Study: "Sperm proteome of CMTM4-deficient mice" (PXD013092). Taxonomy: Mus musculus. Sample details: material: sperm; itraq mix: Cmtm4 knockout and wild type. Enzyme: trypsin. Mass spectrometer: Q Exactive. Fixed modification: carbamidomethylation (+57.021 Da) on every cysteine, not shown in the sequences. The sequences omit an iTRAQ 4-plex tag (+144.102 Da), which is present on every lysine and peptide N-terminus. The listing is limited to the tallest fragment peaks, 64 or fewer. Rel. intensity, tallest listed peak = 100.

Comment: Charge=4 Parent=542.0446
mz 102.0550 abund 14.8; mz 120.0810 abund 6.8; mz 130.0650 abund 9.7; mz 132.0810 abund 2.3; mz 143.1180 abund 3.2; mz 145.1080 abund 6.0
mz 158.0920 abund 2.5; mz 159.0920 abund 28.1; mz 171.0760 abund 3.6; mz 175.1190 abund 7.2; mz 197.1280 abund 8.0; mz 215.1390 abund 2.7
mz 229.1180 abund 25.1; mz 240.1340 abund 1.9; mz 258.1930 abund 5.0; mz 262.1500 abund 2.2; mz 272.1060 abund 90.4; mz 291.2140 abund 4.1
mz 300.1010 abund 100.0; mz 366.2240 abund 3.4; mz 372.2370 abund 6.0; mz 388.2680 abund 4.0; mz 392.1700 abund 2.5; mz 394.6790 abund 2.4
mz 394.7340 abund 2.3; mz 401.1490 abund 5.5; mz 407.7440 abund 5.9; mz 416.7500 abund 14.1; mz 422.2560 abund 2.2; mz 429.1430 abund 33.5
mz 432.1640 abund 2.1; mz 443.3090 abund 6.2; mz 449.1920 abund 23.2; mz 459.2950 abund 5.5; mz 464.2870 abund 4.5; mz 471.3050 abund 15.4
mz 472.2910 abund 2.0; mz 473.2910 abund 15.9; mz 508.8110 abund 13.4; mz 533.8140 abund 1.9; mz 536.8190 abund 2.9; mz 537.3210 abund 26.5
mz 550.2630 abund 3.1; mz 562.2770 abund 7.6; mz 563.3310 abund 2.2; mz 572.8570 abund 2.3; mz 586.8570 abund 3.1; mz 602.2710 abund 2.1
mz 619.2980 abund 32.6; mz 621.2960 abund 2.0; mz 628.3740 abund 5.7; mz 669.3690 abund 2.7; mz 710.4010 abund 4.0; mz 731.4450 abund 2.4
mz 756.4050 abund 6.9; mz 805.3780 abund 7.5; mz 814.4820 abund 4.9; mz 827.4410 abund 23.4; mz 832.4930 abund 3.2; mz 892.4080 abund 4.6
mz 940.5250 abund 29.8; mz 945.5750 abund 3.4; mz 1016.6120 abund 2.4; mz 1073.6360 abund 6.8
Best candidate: KGAWTLAGVTSWGLGCGR
Probability correct: 0.99
Elemental formula: C91[13C]6H153N27[15N]2O25S
Theoretical neutral mass: 2164.1455 Da
Share of listed intensity explained: 36%
From protein: Ovochymase-2 (Ovch2, Q7M761)
Species: Mus musculus
Observed mass: 2164.149 Da
Order taken from the database: K1-W4, C16-G17
Matched peaks:
y1+	175.1190
y3+	392.1700
y4+	449.1920
y5+	562.2770
y6+	619.2980
y7+	805.3780
y8+	892.4080
b4+	731.4450
b4++	366.2240
b5+	832.4930
b5++	416.7500
b6+	945.5750
b6++	473.2910
b7+	1016.6120
b7++	508.8110
b8+	1073.6360
b8++	537.3210
b9++	586.8570
y1-NH3+	158.0920
y4-NH3+	432.1640
y6-NH3+	602.2710
y7-NH3++	394.6790
b5-H2O+	814.4820
b5-H2O++	407.7440
b6-H2O++	464.2870
b10-H2O++	628.3740
immonium W	159.0920
cleaved tag	145.1080